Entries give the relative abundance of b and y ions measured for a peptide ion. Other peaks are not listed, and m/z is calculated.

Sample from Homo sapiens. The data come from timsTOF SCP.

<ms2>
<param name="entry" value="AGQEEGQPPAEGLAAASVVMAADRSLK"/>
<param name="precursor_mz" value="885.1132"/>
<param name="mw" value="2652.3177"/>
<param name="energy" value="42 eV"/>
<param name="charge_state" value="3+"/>
<mz>386.17 515.21 572.23 689.39 700.29 760.43 797.34 891.47 894.40 929.00 977.52 1070.06 1089.61</mz>
<intensity>805 844 170 565 705 77 364 542 472 558 658 999 395</intensity>
<ion>"b_4+" "b_5+" "b_6+" "y_6+" "b_7+" "y_7+" "b_8+" "y_8+" "b_9+" "y_19++" "y_20++" "y_22++" "y_10+"</ion>
</ms2>

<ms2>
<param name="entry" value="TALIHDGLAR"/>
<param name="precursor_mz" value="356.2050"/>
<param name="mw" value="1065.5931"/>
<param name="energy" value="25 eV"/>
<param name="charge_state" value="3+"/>
<mz>246.16 334.68 391.22 416.26 447.76 531.29 668.35 781.43</mz>
<intensity>480 999 475 590 639 650 901 306</intensity>
<ion>"y_2+" "y_6++" "y_7++" "y_4+" "y_8++" "y_5+" "y_6+" "y_7+"</ion>
</ms2>

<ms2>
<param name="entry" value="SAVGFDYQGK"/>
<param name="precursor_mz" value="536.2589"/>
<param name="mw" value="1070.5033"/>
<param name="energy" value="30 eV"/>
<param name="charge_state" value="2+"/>
<mz>258.14 315.17 332.19 462.23 495.26 577.26 610.28 740.33 757.35 814.37 913.44 984.48</mz>
<intensity>184 472 174 86 620 141 506 150 553 999 834 152</intensity>
<ion>"b_3+" "b_4+" "y_3+" "b_5+" "y_4+" "b_6+" "y_5+" "b_7+" "y_6+" "y_7+" "y_8+" "y_9+"</ion>
</ms2>

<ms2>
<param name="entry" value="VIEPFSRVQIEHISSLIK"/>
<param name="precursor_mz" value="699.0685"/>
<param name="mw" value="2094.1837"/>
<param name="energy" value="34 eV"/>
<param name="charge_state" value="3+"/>
<mz>342.20 399.25 463.77 547.34 585.34 660.43 755.44 829.46 877.50 918.50 926.53 942.02 1039.61</mz>
<intensity>725 644 555 474 999 614 599 570 873 577 422 859 703</intensity>
<ion>"b_3+" "y_7++" "y_8++" "y_5+" "b_10++" "y_6+" "y_13++" "b_7+" "y_15++" "b_16++" "y_8+" "y_16++" "y_9+"</ion>
</ms2>

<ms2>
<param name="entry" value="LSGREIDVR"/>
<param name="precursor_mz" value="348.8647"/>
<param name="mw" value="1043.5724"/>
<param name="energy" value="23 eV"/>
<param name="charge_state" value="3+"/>
<mz>274.19 389.21 394.22 414.25 422.74 466.25 543.29 631.34</mz>
<intensity>999 908 387 424 585 698 719 338</intensity>
<ion>"y_2+" "y_3+" "y_6++" "b_4+" "y_7++" "y_8++" "b_5+" "y_5+"</ion>
</ms2>

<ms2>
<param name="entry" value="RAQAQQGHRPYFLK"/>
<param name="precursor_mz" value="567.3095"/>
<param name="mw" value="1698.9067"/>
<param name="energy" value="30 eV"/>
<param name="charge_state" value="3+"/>
<mz>334.19 370.69 407.27 427.24 439.22 517.27 555.30 647.33 667.38 720.87 740.38 777.41 960.54 1017.56</mz>
<intensity>389 464 287 199 327 331 433 398 345 716 279 999 168 203</intensity>
<ion>"y_5++" "b_7++" "y_3+" "b_4+" "b_8++" "b_9++" "b_5+" "b_11++" "y_5+" "b_12++" "b_7+" "b_13++" "y_7+" "y_8+"</ion>
</ms2>

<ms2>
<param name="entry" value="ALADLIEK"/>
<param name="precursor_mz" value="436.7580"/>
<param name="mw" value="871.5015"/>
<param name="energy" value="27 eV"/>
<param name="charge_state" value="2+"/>
<mz>276.16 389.24 502.32 617.35 688.39 801.47</mz>
<intensity>831 957 820 999 221 515</intensity>
<ion>"y_2+" "y_3+" "y_4+" "y_5+" "y_6+" "y_7+"</ion>
</ms2>

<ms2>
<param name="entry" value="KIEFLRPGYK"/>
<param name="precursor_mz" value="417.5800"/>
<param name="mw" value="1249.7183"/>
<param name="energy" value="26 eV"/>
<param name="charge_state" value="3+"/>
<mz>310.18 367.20 367.22 371.23 440.76 464.25 471.28 505.28 518.30 552.81 561.82 620.35 733.44 787.48 880.50 1009.55</mz>
<intensity>456 261 400 434 460 513 374 951 143 699 999 599 365 313 500 143</intensity>
<ion>"y_2+" "y_3+" "y_6++" "b_3+" "y_7++" "y_4+" "b_8++" "y_8++" "b_4+" "b_9++" "y_9++" "y_5+" "y_6+" "b_6+" "y_7+" "y_8+"</ion>
</ms2>

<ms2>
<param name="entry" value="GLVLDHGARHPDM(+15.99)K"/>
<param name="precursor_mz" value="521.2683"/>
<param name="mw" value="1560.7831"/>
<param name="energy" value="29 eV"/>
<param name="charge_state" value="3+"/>
<mz>435.72 464.23 506.23 532.76 590.27 646.81 696.35 870.43</mz>
<intensity>890 827 554 70 702 460 999 585</intensity>
<ion>"y_7++" "y_8++" "y_4+" "y_9++" "y_10++" "y_11++" "y_12++" "y_7+"</ion>
</ms2>

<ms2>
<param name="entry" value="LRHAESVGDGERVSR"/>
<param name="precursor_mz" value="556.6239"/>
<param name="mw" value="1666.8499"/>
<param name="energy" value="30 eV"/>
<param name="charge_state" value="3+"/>
<mz>270.19 347.69 352.20 407.25 531.27 595.79 607.33 694.36 699.84 747.38 850.45 965.48</mz>
<intensity>555 999 526 438 625 695 561 409 228 713 380 245</intensity>
<ion>"b_2+" "b_6++" "y_6++" "b_3+" "y_10++" "y_11++" "b_5+" "b_6+" "y_13++" "b_14++" "b_8+" "b_9+"</ion>
</ms2>

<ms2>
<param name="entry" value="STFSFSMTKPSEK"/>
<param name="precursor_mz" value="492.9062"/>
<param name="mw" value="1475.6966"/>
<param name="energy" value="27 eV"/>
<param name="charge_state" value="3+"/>
<mz>410.72 454.23 460.24 527.77 571.28 588.34 644.82 689.38 695.34 788.33 907.46</mz>
<intensity>808 855 448 690 500 391 999 433 705 598 458</intensity>
<ion>"y_7++" "y_8++" "y_4+" "y_9++" "y_10++" "y_5+" "y_11++" "y_6+" "y_12++" "b_7+" "y_8+"</ion>
</ms2>